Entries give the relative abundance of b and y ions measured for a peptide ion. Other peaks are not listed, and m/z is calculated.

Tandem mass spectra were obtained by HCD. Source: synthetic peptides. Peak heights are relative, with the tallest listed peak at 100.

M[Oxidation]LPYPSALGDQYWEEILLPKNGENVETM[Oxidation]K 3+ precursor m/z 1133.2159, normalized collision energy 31
(261.127 83) b2
(294.148 5) y2
(358.180 24) b3
(395.196 18) y3
(521.243 20) b4
(524.238 10) y4
(631.806 28) y11²⁺
(688.348 4) y12²⁺
(737.350 4) y6
(923.414 10) y8
(1037.457 11) y9
(1105.046 10) y18²⁺
(1255.099 21) y21²⁺
(1262.604 100) y11
(1347.160 9) y23²⁺
(1375.689 26) y12
(1390.676 14) y24²⁺
(1488.773 16) y13
(1552.750 4) b27²⁺
(1569.260 8) y27²⁺

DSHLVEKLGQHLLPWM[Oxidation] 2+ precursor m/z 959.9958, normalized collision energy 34
(166.053 11) y1
(340.125 51) b3
(352.133 24) y2
(449.185 100) y3
(453.209 36) b4
(499.250 7) y8²⁺
(552.278 17) b5
(562.269 14) y4
(622.823 6) b11²⁺
(675.353 2) y5
(679.365 12) b12²⁺
(681.320 9) b6
(735.907 13) b13²⁺
(784.433 3) b14²⁺
(809.415 5) b7
(812.412 3) y6
(877.473 3) b15²⁺
(902.482 2) y15²⁺
(922.499 7) b8
(979.521 2) b9
(1107.579 4) b10
(1110.576 2) y9
(1238.671 2) y10
(1244.638 6) b11
(1357.722 9) b12
(1367.714 2) y11
(1466.782 3) y12
(1470.806 12) b13

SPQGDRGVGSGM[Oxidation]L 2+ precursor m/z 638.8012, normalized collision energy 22
(132.102 1) y1
(185.092 9) b2
(279.137 11) y2
(313.151 6) b3
(336.159 16) y3
(370.172 5) b4
(423.191 8) y4
(471.225 1) b10²⁺
(480.212 41) y5
(485.199 7) b5
(499.736 4) b11²⁺
(546.759 53) y11²⁺
(573.254 100) b12²⁺
(579.281 2) y6
(595.285 38) y12²⁺
(636.302 9) y7
(641.300 9) b6
(698.322 3) b7
(792.403 8) y8
(797.390 56) b8
(854.411 11) b9
(907.430 9) y9
(941.444 18) b10
(964.452 40) y10
(998.465 12) b11
(1092.510 14) y11
(1145.500 3) b12

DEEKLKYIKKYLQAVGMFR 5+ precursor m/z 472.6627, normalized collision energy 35
(161.597 1) y2²⁺
(175.119 19) y1
(227.118 3) y3²⁺
(245.077 15) b2
(255.628 2) y4²⁺
(305.163 15) y5²⁺
(322.187 44) y2
(372.200 1) b6²⁺
(374.119 3) b3
(425.915 1) b10³⁺
(453.228 12) y3
(453.732 3) b7²⁺
(480.270 1) b11³⁺
(502.214 1) b4
(510.249 100) y4
(517.964 3) b12³⁺
(539.638 1) y13³⁺
(560.650 2) b13³⁺
(574.322 1) b9²⁺
(582.336 1) y14³⁺
(584.329 6) b14³⁺
(609.318 4) y5
(615.298 3) b5
(636.359 1) b16³⁺
(638.369 1) b10²⁺
(680.355 1) y6
(719.901 1) b11²⁺
(743.393 1) b6
(776.443 2) b12²⁺
(840.472 1) b13²⁺
(875.991 1) b14²⁺
(906.457 1) b7
(1019.541 1) b8
(1019.556 1) b17²⁺

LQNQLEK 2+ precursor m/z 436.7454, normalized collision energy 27
(147.113 15) y1
(242.150 27) b2
(276.155 9) y2
(356.193 7) b3
(380.203 7) y6²⁺
(389.239 10) y3
(484.251 4) b4
(517.298 6) y4
(597.336 1) b5
(631.341 100) y5
(726.378 1) b6
(759.400 39) y6

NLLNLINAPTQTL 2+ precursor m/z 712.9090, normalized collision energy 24
(132.102 10) y1
(228.134 34) b2
(233.150 57) y2
(341.218 39) b3
(361.208 9) y3
(455.261 26) b4
(559.309 100) y5
(568.345 64) b5
(630.346 42) y6
(681.429 37) b6
(744.389 43) y7
(795.472 13) b7
(857.473 22) y8
(866.509 47) b8
(970.557 9) y9
(1084.600 8) y10
(1192.668 11) b11
(1293.716 4) b12

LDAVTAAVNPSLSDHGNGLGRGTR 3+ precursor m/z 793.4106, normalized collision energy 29
(175.119 3) y1
(229.118 35) b2
(300.155 47) b3
(333.188 1) y3
(399.224 5) b4
(512.773 34) y10²⁺
(571.309 3) b6
(613.803 2) y12²⁺
(642.346 2) b7
(762.387 27) y15²⁺
(819.409 32) y16²⁺
(868.943 30) y17²⁺
(904.462 47) y18²⁺
(939.980 44) y19²⁺
(990.504 100) y20²⁺
(1024.540 21) y10
(1040.038 13) y21²⁺
(1075.557 9) y22²⁺
(1133.070 5) y23²⁺

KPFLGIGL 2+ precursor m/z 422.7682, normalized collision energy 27
(132.102 39) y1
(189.123 86) y2
(226.155 7) b2
(302.207 2) y3
(328.710 1) b6²⁺
(357.221 1) b7²⁺
(359.229 2) y4
(373.223 5) b3
(472.313 2) y5
(486.307 8) b4
(543.329 34) b5
(619.381 1) y6
(656.413 100) b6
(713.434 60) b7
(716.434 1) y7

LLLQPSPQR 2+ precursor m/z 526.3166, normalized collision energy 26
(175.119 2) y1
(227.175 30) b2
(292.661 3) y5²⁺
(340.259 10) b3
(356.690 2) y6²⁺
(400.230 2) y3
(413.233 4) y7²⁺
(468.318 10) b4
(469.775 1) y8²⁺
(487.262 2) y4
(584.315 100) y5
(712.374 16) y6
(825.458 17) y7
(938.542 2) y8

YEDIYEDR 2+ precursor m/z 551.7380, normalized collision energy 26
(175.119 5) y1
(290.146 5) y2
(293.113 39) b2
(348.172 1) y5²⁺
(405.685 1) y6²⁺
(408.140 32) b3
(419.188 10) y3
(470.206 1) y7²⁺
(521.224 5) b4
(582.252 50) y4
(684.288 1) b5
(695.336 18) y5
(810.363 100) y6
(813.330 1) b6
(939.405 19) y7

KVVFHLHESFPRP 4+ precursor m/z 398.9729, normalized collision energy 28
(116.071 17) y1
(185.116 9) y3²⁺
(258.650 4) y4²⁺
(272.172 17) y2
(359.866 6) b9³⁺
(369.224 100) y3
(431.258 6) b7²⁺
(491.759 4) y8²⁺
(495.780 8) b8²⁺
(516.293 28) y4
(539.296 18) b9²⁺
(603.325 10) y5
(633.823 7) y10²⁺
(683.357 4) y11²⁺